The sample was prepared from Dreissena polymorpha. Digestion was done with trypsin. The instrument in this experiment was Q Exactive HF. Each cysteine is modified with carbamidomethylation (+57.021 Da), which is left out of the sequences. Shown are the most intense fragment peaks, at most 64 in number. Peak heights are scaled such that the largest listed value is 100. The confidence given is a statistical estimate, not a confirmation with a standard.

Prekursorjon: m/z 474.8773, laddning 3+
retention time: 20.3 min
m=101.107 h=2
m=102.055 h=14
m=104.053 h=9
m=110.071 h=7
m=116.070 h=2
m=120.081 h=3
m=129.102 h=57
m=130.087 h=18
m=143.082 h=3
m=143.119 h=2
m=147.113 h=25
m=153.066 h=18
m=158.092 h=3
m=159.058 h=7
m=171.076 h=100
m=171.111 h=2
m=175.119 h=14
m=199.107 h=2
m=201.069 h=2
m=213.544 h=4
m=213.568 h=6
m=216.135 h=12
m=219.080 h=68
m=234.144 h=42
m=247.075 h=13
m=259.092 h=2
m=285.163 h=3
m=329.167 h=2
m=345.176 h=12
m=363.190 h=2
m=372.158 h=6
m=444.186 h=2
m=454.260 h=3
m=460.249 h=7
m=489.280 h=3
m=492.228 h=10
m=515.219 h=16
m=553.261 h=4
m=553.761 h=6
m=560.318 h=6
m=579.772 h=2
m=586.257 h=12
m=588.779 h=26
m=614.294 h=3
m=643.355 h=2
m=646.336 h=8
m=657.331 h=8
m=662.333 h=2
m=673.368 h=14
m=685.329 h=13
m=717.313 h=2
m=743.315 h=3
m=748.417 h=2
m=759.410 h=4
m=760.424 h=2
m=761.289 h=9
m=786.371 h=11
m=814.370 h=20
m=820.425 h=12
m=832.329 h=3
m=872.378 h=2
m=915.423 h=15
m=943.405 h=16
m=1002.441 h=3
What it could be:
- DMAGRDDAVEESK: secure
PTMs: none; Precursor error: +0.6 ppm; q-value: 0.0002; Source protein: Myosin motor domain-containing protein (DPMN_026642, A0A9D4RDQ0); Species: Dreissena polymorpha
What each peak is: 101.107 K immonium, 102.055 E immonium, 104.053 M immonium, 129.102 y1-H2O, 130.087 y1-NH3, 147.113 y1, 216.135 y2-H2O, 219.080 a2, 234.144 y2, 247.075 b2, 345.176 y3-H2O, 363.190 y3, 444.186 internal GRDD, 492.228 y4, 553.261 y10(2+), 579.772 y11-H2O(2+), 588.779 y11(2+), 662.333 y6, 761.289 b7, 832.329 b8